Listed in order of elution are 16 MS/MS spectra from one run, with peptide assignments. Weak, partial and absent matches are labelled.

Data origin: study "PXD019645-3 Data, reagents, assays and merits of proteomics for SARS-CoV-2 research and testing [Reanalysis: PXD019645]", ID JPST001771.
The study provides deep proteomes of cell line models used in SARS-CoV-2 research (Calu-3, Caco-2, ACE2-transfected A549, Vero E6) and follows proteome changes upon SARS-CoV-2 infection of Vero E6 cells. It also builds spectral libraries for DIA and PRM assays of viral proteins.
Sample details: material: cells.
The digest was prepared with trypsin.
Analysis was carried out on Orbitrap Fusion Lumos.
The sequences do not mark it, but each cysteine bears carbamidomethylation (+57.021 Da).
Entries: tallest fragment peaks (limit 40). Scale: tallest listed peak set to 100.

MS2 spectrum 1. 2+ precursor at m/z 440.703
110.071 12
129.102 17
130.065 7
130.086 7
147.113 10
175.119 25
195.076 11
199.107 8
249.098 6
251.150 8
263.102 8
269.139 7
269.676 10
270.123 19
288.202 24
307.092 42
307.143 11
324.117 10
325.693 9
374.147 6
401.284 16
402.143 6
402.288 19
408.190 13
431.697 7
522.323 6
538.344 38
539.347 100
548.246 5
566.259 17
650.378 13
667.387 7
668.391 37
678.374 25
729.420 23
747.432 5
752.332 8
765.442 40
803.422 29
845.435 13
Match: QWGTTCK (highly likely)
Modified residues: only the fixed ones | Bond coverage: 5 of 6
Marked peaks:
110.071 12 ?
129.102 17 y1-H2O
130.065 7 ?
130.086 7 y1-NH3
147.113 10 y1
175.119 25 ?
195.076 11 ?
199.107 8 ?
249.098 6 ?
251.150 8 ?
263.102 8 ?
269.139 7 ?
269.676 10 ?
270.123 19 ?
288.202 24 ?
307.092 42 ?
307.143 11 y2
324.117 10 ?
325.693 9 ?
374.147 6 ?
401.284 16 ?
402.143 6 ?
402.288 19 ?
408.190 13 y3
431.697 7 precursor-H2O++
522.323 6 ?
538.344 38 ?
539.347 100 ?
548.246 5 y5-H2O
566.259 17 y5
650.378 13 ?
667.387 7 ?
668.391 37 ?
678.374 25 ?
729.420 23 ?
747.432 5 ?
752.332 8 y6
765.442 40 ?
803.422 29 ?
845.435 13 ?

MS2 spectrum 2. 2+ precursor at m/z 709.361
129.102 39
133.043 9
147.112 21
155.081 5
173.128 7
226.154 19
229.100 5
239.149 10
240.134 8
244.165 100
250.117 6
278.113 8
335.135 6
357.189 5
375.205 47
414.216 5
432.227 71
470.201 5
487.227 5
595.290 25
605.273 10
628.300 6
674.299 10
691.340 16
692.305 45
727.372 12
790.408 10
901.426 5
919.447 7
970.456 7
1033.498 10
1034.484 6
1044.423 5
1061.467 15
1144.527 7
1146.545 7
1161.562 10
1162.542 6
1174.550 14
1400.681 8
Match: KQQNEVSSCIPK (almost certain)
Modified residues: only the fixed ones | Bond coverage: 9 of 11
Marked peaks:
129.102 39 y1-H2O
133.043 9 immonium C(cam)
147.112 21 y1
155.081 5 ?
173.128 7 ?
226.154 19 y2-H2O
229.100 5 ?
239.149 10 b2-H2O
240.134 8 b2-NH3
244.165 100 y2
250.117 6 ?
278.113 8 ?
335.135 6 ?
357.189 5 ?
375.205 47 ?
414.216 5 ?
432.227 71 ?
470.201 5 ?
487.227 5 ?
595.290 25 ?
605.273 10 ?
628.300 6 b5
674.299 10 ?
691.340 16 y6
692.305 45 ?
727.372 12 b6
790.408 10 y7
901.426 5 b8
919.447 7 y8
970.456 7 ?
1033.498 10 y9
1034.484 6 ?
1044.423 5 b9-NH3
1061.467 15 b9
1144.527 7 y10-NH3
1146.545 7 ?
1161.562 10 y10
1162.542 6 ?
1174.550 14 b10
1400.681 8 ?

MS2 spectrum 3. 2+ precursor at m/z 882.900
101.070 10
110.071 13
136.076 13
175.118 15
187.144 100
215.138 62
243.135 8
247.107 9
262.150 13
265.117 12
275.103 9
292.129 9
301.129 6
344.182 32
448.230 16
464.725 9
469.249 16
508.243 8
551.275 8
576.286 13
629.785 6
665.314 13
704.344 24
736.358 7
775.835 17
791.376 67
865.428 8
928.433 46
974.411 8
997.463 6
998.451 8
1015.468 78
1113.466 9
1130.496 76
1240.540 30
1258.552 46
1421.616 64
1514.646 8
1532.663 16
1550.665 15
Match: TLEYQDSHSQQWSR (almost certain)
Modified residues: none | Bond coverage: 12 of 13
Marked peaks:
101.070 10 immonium Q
110.071 13 immonium H
136.076 13 immonium Y
175.118 15 y1
187.144 100 a2
215.138 62 b2
243.135 8 internal-LE
247.107 9 ?
262.150 13 y2
265.117 12 ?
275.103 9 ?
292.129 9 internal-YQ
301.129 6 ?
344.182 32 b3
448.230 16 y3
464.725 9 y7++
469.249 16 ?
508.243 8 y8++
551.275 8 ?
576.286 13 y4
629.785 6 y10++
665.314 13 ?
704.344 24 y5
736.358 7 ?
775.835 17 y12++
791.376 67 y6
865.428 8 ?
928.433 46 y7
974.411 8 b8
997.463 6 y8-H2O
998.451 8 y8-NH3
1015.468 78 y8
1113.466 9 y9-NH3
1130.496 76 y9
1240.540 30 y10-H2O
1258.552 46 y10
1421.616 64 y11
1514.646 8 ?
1532.663 16 y12-H2O
1550.665 15 y12

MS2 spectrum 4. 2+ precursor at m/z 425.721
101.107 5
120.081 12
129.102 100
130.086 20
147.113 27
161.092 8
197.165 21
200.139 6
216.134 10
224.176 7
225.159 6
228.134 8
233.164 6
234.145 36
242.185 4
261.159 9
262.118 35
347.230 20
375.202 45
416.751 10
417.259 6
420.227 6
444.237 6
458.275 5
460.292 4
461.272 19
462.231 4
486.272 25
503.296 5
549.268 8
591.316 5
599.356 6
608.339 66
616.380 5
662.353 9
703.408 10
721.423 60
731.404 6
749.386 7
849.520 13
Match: TSLECLK (highly likely)
Modified residues: only the fixed ones | Bond coverage: 5 of 6
Marked peaks:
101.107 5 immonium K
120.081 12 ?
129.102 100 y1-H2O
130.086 20 y1-NH3
147.113 27 y1
161.092 8 a2
197.165 21 ?
200.139 6 ?
216.134 10 ?
224.176 7 ?
225.159 6 ?
228.134 8 ?
233.164 6 ?
234.145 36 ?
242.185 4 y2-H2O
261.159 9 ?
262.118 35 ?
347.230 20 ?
375.202 45 ?
416.751 10 ?
417.259 6 ?
420.227 6 y3
444.237 6 ?
458.275 5 ?
460.292 4 ?
461.272 19 ?
462.231 4 ?
486.272 25 ?
503.296 5 ?
549.268 8 y4
591.316 5 ?
599.356 6 ?
608.339 66 ?
616.380 5 ?
662.353 9 y5
703.408 10 ?
721.423 60 ?
731.404 6 ?
749.386 7 y6
849.520 13 ?

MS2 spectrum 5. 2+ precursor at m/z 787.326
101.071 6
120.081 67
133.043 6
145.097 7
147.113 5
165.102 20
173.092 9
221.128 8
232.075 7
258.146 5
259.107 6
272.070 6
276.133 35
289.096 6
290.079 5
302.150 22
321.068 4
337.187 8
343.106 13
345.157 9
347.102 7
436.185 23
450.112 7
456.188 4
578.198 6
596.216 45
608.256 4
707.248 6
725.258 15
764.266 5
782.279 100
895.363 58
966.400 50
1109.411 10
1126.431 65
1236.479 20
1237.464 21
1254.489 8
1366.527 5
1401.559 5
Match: ATFQCALGECCEK (almost certain)
Modified residues: only the fixed ones | Bond coverage: 10 of 12
Marked peaks:
101.071 6 immonium Q
120.081 67 immonium F
133.043 6 immonium C(cam)
145.097 7 a2
147.113 5 y1
165.102 20 ?
173.092 9 b2
221.128 8 ?
232.075 7 internal-CA
258.146 5 y2-H2O
259.107 6 ?
272.070 6 internal-EC-H2O
276.133 35 internal-FQ
289.096 6 internal-QC
290.079 5 internal-EC
302.150 22 b3-H2O
321.068 4 internal-CC
337.187 8 ?
343.106 13 ?
345.157 9 internal-CAL
347.102 7 internal-GEC
436.185 23 y3
450.112 7 internal-ECC
456.188 4 ?
578.198 6 ?
596.216 45 y4
608.256 4 ?
707.248 6 y5-H2O
725.258 15 y5
764.266 5 y6-H2O
782.279 100 y6
895.363 58 y7
966.400 50 y8
1109.411 10 y9-NH3
1126.431 65 y9
1236.479 20 y10-H2O
1237.464 21 y10-NH3
1254.489 8 y10
1366.527 5 ?
1401.559 5 y11

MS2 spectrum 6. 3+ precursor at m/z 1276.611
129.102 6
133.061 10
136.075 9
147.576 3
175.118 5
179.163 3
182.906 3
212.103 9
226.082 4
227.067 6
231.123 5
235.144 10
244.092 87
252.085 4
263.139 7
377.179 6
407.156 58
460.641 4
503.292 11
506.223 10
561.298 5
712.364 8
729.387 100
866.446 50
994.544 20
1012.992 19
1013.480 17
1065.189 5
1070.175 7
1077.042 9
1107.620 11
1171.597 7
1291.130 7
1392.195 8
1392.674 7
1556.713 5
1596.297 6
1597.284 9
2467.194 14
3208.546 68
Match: DQYVNPNSQTTLGQEKPSEQEMSEIKHPETINR (highly likely)
Modified residues: none | Bond coverage: 13 of 32
Marked peaks:
129.102 6 ?
133.061 10 ?
136.075 9 immonium Y
147.576 3 ?
175.118 5 y1
179.163 3 ?
182.906 3 ?
212.103 9 internal-NP
226.082 4 b2-H2O
227.067 6 b2-NH3
231.123 5 ?
235.144 10 internal-YV-CO
244.092 87 b2
252.085 4 ?
263.139 7 internal-YV
377.179 6 internal-YVN
407.156 58 b3
460.641 4 ?
503.292 11 y4
506.223 10 b4
561.298 5 ?
712.364 8 y6-NH3
729.387 100 y6
866.446 50 y7
994.544 20 y8
1012.992 19 y17++
1013.480 17 ?
1065.189 5 ?
1070.175 7 ?
1077.042 9 y18++
1107.620 11 y9
1171.597 7 ?
1291.130 7 ?
1392.195 8 ?
1392.674 7 ?
1556.713 5 ?
1596.297 6 ?
1597.284 9 ?
2467.194 14 y21
3208.546 68 y28

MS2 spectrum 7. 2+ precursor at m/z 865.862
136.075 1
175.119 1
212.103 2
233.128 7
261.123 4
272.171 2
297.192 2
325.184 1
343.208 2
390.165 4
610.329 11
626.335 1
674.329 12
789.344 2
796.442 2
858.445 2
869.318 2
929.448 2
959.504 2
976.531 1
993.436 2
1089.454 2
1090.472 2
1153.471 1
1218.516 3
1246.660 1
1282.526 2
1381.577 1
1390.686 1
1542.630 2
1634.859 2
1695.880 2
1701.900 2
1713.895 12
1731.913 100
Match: STPYECGFDPM[Oxidation]SPAR (highly likely)
Modified residues: oxidation on M11 | Bond coverage: 8 of 14
Marked peaks:
136.075 1 immonium Y
175.119 1 y1
212.103 2 ?
233.128 7 ?
261.123 4 ?
272.171 2 ?
297.192 2 ?
325.184 1 ?
343.208 2 y3
390.165 4 ?
610.329 11 y6-CH4SO
626.335 1 ?
674.329 12 y6
789.344 2 y7
796.442 2 ?
858.445 2 ?
869.318 2 ?
929.448 2 y9-CH4SO
959.504 2 ?
976.531 1 ?
993.436 2 y9
1089.454 2 ?
1090.472 2 ?
1153.471 1 y10
1218.516 3 y11-CH4SO
1246.660 1 ?
1282.526 2 y11
1381.577 1 y12-CH4SO
1390.686 1 ?
1542.630 2 y13
1634.859 2 ?
1695.880 2 ?
1701.900 2 ?
1713.895 12 ?
1731.913 100 ?

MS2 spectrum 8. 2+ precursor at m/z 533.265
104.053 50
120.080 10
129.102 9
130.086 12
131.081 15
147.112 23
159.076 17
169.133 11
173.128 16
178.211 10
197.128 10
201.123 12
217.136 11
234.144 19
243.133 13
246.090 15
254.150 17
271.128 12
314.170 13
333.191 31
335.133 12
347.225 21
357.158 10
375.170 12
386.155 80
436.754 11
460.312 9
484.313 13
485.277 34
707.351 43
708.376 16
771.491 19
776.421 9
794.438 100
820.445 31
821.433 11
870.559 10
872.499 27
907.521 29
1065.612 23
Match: GGMLCTLWK (almost certain)
Modified residues: only the fixed ones | Bond coverage: 4 of 8
Marked peaks:
104.053 50 immonium M
120.080 10 ?
129.102 9 y1-H2O
130.086 12 y1-NH3
131.081 15 ?
147.112 23 y1
159.076 17 ?
169.133 11 ?
173.128 16 ?
178.211 10 ?
197.128 10 ?
201.123 12 ?
217.136 11 ?
234.144 19 ?
243.133 13 ?
246.090 15 b3
254.150 17 ?
271.128 12 ?
314.170 13 ?
333.191 31 y2
335.133 12 ?
347.225 21 ?
357.158 10 internal-LCT-H2O
375.170 12 internal-LCT
386.155 80 ?
436.754 11 ?
460.312 9 ?
484.313 13 ?
485.277 34 ?
707.351 43 y5
708.376 16 ?
771.491 19 ?
776.421 9 ?
794.438 100 ?
820.445 31 ?
821.433 11 ?
870.559 10 ?
872.499 27 ?
907.521 29 ?
1065.612 23 ?

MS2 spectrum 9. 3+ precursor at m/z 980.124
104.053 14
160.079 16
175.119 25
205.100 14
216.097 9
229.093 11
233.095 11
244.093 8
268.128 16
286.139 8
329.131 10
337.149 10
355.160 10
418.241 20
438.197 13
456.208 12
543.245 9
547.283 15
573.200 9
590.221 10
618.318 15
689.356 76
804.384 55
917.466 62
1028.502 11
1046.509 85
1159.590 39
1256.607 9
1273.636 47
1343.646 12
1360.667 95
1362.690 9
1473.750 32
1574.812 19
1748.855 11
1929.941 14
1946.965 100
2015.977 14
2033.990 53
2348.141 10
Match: MTNNEDSLSPTSSTLSNLELDAAEKDR (almost certain)
Modified residues: none | Bond coverage: 18 of 26
Marked peaks:
104.053 14 immonium M
160.079 16 ?
175.119 25 y1
205.100 14 a2
216.097 9 internal-TN
229.093 11 internal-NN
233.095 11 b2
244.093 8 internal-NE
268.128 16 internal-SPT-H2O
286.139 8 internal-SPT
329.131 10 b3-H2O
337.149 10 ?
355.160 10 ?
418.241 20 y3
438.197 13 ?
456.208 12 ?
543.245 9 ?
547.283 15 y4
573.200 9 b5-NH3
590.221 10 b5
618.318 15 y5
689.356 76 y6
804.384 55 y7
917.466 62 y8
1028.502 11 y9-H2O
1046.509 85 y9
1159.590 39 y10
1256.607 9 y11-NH3
1273.636 47 y11
1343.646 12 y12-NH3
1360.667 95 y12
1362.690 9 ?
1473.750 32 y13
1574.812 19 y14
1748.855 11 y16
1929.941 14 y18-NH3
1946.965 100 y18
2015.977 14 y19-H2O
2033.990 53 y19
2348.141 10 ?

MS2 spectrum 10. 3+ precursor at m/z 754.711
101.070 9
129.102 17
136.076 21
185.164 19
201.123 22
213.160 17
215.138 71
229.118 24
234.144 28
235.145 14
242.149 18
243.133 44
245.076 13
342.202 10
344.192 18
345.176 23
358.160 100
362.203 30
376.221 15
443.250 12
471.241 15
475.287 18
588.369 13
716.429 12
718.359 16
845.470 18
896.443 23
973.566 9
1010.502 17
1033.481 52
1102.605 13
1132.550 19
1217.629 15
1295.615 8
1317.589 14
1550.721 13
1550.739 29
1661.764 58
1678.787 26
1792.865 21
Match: LEDLLQDSMDEKEQLIQSK (almost certain)
Modified residues: none | Bond coverage: 15 of 18
Marked peaks:
101.070 9 immonium Q
129.102 17 y1-H2O
136.076 21 ?
185.164 19 ?
201.123 22 internal-DL-CO
213.160 17 ?
215.138 71 a2
229.118 24 internal-DL
234.144 28 y2
235.145 14 ?
242.149 18 internal-LQ
243.133 44 b2
245.076 13 internal-ED
342.202 10 internal-DLL
344.192 18 y3-H2O
345.176 23 y3-NH3
358.160 100 b3
362.203 30 y3
376.221 15 ?
443.250 12 a4
471.241 15 b4
475.287 18 y4
588.369 13 y5
716.429 12 y6
718.359 16 y12++
845.470 18 y7
896.443 23 y15++
973.566 9 y8
1010.502 17 y17++
1033.481 52 ?
1102.605 13 y9
1132.550 19 ?
1217.629 15 y10
1295.615 8 ?
1317.589 14 ?
1550.721 13 ?
1550.739 29 y13
1661.764 58 y14-NH3
1678.787 26 y14
1792.865 21 ?

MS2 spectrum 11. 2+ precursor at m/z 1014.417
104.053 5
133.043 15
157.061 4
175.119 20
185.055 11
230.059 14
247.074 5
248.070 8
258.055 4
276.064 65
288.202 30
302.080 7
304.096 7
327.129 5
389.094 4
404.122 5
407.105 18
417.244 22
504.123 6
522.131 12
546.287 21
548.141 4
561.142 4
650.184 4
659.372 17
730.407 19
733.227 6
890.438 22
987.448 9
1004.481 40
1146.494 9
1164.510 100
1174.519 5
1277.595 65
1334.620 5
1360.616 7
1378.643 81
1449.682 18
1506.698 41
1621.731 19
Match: CDMDGATLCNCALEELR (almost certain)
Modified residues: only the fixed ones | Bond coverage: 15 of 16
Marked peaks:
104.053 5 immonium M
133.043 15 a1
157.061 4 ?
175.119 20 y1
185.055 11 ?
230.059 14 ?
247.074 5 internal-DM
248.070 8 a2
258.055 4 b2-H2O
276.064 65 b2
288.202 30 y2
302.080 7 ?
304.096 7 internal-MDG
327.129 5 ?
389.094 4 b3-H2O
404.122 5 ?
407.105 18 b3
417.244 22 y3
504.123 6 b4-H2O
522.131 12 b4
546.287 21 y4
548.141 4 ?
561.142 4 b5-H2O
650.184 4 b6
659.372 17 y5
730.407 19 y6
733.227 6 b7-H2O
890.438 22 y7
987.448 9 y8-NH3
1004.481 40 y8
1146.494 9 y9-H2O
1164.510 100 y9
1174.519 5 ?
1277.595 65 y10
1334.620 5 ?
1360.616 7 ?
1378.643 81 y11
1449.682 18 y12
1506.698 41 y13
1621.731 19 y14

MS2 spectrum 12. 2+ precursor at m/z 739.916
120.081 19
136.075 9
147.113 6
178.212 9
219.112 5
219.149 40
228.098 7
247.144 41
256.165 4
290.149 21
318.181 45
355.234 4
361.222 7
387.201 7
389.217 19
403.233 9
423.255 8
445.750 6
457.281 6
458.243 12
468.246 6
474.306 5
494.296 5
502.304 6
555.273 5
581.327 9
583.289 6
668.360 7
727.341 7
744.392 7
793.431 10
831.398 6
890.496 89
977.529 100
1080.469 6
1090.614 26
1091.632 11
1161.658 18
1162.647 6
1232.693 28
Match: VFAALSPGELALYK (almost certain)
Modified residues: none | Bond coverage: 8 of 13
Marked peaks:
120.081 19 immonium F
136.075 9 immonium Y
147.113 6 y1
178.212 9 ?
219.112 5 internal-FA
219.149 40 a2
228.098 7 ?
247.144 41 b2
256.165 4 internal-AAL
290.149 21 internal-FAA
318.181 45 b3
355.234 4 ?
361.222 7 a4
387.201 7 ?
389.217 19 b4
403.233 9 internal-FAAL
423.255 8 y3
445.750 6 y8++
457.281 6 ?
458.243 12 ?
468.246 6 internal-PGELA
474.306 5 a5
494.296 5 y4
502.304 6 b5
555.273 5 ?
581.327 9 y11++
583.289 6 ?
668.360 7 ?
727.341 7 ?
744.392 7 ?
793.431 10 ?
831.398 6 ?
890.496 89 y8
977.529 100 y9
1080.469 6 ?
1090.614 26 y10
1091.632 11 ?
1161.658 18 y11
1162.647 6 ?
1232.693 28 y12

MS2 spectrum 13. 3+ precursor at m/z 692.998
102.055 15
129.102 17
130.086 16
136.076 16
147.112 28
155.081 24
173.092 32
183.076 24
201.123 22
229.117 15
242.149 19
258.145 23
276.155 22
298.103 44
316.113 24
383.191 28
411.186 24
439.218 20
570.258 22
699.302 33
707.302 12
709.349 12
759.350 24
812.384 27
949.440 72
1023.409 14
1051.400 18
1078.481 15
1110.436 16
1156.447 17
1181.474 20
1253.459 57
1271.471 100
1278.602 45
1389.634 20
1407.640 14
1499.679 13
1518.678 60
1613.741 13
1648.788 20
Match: EADLLQESLEHIEMYEK (almost certain)
Modified residues: none | Bond coverage: 12 of 16
Marked peaks:
102.055 15 a1
129.102 17 y1-H2O
130.086 16 y1-NH3
136.076 16 immonium Y
147.112 28 y1
155.081 24 ?
173.092 32 a2
183.076 24 b2-H2O
201.123 22 internal-SL
229.117 15 internal-DL
242.149 19 internal-LQ
258.145 23 y2-H2O
276.155 22 y2
298.103 44 b3-H2O
316.113 24 b3
383.191 28 ?
411.186 24 b4-H2O
439.218 20 y3
570.258 22 y4
699.302 33 y5
707.302 12 ?
709.349 12 ?
759.350 24 y12-H2O++
812.384 27 y6
949.440 72 y7
1023.409 14 ?
1051.400 18 ?
1078.481 15 y8
1110.436 16 ?
1156.447 17 ?
1181.474 20 ?
1253.459 57 ?
1271.471 100 ?
1278.602 45 y10
1389.634 20 y11-H2O
1407.640 14 y11
1499.679 13 ?
1518.678 60 y12-NH3
1613.741 13 ?
1648.788 20 y13

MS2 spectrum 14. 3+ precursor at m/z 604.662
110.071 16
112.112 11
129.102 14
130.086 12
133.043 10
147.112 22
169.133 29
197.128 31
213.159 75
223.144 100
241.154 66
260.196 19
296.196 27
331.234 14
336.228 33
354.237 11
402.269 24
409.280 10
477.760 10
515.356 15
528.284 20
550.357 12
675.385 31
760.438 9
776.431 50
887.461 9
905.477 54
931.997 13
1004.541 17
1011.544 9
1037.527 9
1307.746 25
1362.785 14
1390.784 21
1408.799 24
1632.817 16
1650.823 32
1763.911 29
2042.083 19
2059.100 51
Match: unknown

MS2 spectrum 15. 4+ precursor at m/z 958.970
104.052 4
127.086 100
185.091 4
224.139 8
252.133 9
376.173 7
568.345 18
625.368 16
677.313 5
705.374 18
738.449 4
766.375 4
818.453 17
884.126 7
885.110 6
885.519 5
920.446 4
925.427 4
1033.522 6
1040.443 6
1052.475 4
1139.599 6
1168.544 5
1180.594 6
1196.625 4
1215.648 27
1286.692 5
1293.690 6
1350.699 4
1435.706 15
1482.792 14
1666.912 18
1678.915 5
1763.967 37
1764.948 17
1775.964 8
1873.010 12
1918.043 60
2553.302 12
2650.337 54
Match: SPSEYLMMLMPPSQEEEKDKPVAPSNVLSMAQLR (highly likely)
Modified residues: none | Bond coverage: 10 of 33
Marked peaks:
104.052 4 immonium M
127.086 100 ?
185.091 4 b2
224.139 8 ?
252.133 9 ?
376.173 7 internal-LMM
568.345 18 ?
625.368 16 ?
677.313 5 b6
705.374 18 y6
738.449 4 ?
766.375 4 ?
818.453 17 y7
884.126 7 y24+++
885.110 6 ?
885.519 5 ?
920.446 4 ?
925.427 4 ?
1033.522 6 ?
1040.443 6 ?
1052.475 4 b9
1139.599 6 ?
1168.544 5 ?
1180.594 6 ?
1196.625 4 ?
1215.648 27 y11
1286.692 5 y12
1293.690 6 ?
1350.699 4 ?
1435.706 15 ?
1482.792 14 y14
1666.912 18 ?
1678.915 5 ?
1763.967 37 ?
1764.948 17 ?
1775.964 8 ?
1873.010 12 ?
1918.043 60 ?
2553.302 12 y23
2650.337 54 y24

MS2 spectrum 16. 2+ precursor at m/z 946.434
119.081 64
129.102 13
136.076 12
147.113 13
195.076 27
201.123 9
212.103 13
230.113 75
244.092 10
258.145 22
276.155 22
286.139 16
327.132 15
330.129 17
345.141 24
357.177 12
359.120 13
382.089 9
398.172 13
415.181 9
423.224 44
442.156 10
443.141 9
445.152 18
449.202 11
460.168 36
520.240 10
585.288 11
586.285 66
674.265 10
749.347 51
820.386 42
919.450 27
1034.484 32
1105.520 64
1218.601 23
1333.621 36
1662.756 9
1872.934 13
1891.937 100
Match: unidentified